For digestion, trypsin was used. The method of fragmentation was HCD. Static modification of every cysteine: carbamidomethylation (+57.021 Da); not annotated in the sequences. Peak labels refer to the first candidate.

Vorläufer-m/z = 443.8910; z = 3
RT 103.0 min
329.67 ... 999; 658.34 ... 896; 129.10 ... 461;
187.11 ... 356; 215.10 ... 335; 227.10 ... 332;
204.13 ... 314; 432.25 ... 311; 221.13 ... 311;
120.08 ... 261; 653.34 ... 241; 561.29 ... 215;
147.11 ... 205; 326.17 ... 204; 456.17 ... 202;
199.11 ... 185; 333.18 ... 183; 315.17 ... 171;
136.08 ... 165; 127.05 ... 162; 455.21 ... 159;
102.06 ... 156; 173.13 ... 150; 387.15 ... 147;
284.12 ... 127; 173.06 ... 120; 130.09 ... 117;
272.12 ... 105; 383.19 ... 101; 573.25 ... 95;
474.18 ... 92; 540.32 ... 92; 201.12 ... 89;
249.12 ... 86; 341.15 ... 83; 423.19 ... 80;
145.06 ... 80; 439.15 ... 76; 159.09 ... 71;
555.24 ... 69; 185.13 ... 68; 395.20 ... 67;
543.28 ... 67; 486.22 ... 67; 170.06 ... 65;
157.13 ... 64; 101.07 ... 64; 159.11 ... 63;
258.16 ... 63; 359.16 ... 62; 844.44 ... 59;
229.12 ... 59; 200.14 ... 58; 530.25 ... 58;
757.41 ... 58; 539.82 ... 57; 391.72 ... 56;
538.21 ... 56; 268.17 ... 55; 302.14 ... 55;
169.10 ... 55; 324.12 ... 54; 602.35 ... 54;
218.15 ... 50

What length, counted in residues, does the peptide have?
A total of 13 residues.

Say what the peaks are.
329.67 y6++, 658.34 y6, 129.10 y1-H2O, 187.11 y2-NH3, 215.10 internal DV, 227.10 internal PE, 204.13 y2, 432.25 y4, 561.29 y5, 147.11 y1, 326.17 internal VPE, 199.11 internal PE-CO, 333.18 y3, 315.17 y3-H2O, 455.21 internal PEVE, 102.06 E immonium, 387.15 b4, 284.12 internal DVS-H2O, 173.06 b2, 130.09 y1-NH3, 272.12 b3, 573.25 b6, 201.12 internal EV-CO, 145.06 a2, 555.24 b6-H2O, 543.28 y5-H2O, 486.22 b5, 359.16 a4, 844.44 y8, 229.12 internal EV, 757.41 y7, 302.14 internal DVS

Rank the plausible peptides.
{"GDVDVSVPEVEGK": 0.99}

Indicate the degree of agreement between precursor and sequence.
The computed m/z is 443.8893; the error is therefore +3.9 ppm.

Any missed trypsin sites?
No, none.

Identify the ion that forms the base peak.
m/z 329.67 corresponds to y6++, i.e. the last 6 residues (PEVEGK), charge 2+.